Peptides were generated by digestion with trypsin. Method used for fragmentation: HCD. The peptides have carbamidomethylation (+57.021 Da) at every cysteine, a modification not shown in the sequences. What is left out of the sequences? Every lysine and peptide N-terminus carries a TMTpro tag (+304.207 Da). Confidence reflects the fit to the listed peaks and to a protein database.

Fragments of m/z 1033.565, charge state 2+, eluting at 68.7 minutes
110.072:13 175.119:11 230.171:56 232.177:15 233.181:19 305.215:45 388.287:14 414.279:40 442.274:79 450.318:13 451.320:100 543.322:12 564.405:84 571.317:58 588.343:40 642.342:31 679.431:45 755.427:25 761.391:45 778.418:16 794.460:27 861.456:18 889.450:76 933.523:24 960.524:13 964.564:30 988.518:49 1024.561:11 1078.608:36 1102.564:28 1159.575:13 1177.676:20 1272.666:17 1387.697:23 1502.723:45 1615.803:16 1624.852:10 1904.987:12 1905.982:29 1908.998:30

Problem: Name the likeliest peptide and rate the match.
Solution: HEW[+3.9949]QVNGLDDIK (prob. 90%)

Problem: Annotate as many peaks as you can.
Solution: Imm-H 110.072; intact tag 305.215; a1 414.279; b1 442.274; y1 451.320; a2 543.322; y2 564.405; b2 571.317; y3 679.431; b3 761.391; y4 794.460; a4 861.456; b4 889.450; a5 960.524; y6 964.564; b5 988.518; prec-H2O^2+ 1024.561; y7 1078.608; b6 1102.564; b7 1159.575; y8 1177.676; b8 1272.666; b9 1387.697; b10 1502.723; b11 1615.803; y11 1624.852

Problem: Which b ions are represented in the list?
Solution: b1, b2, b3, b4, b5, b6, b7, b8, b9, b10 and b11.

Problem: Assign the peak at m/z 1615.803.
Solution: The peak at m/z 1615.803 is the ion b11, which here means the first 11 residues (HEWQVNGLDDI), charge 1+.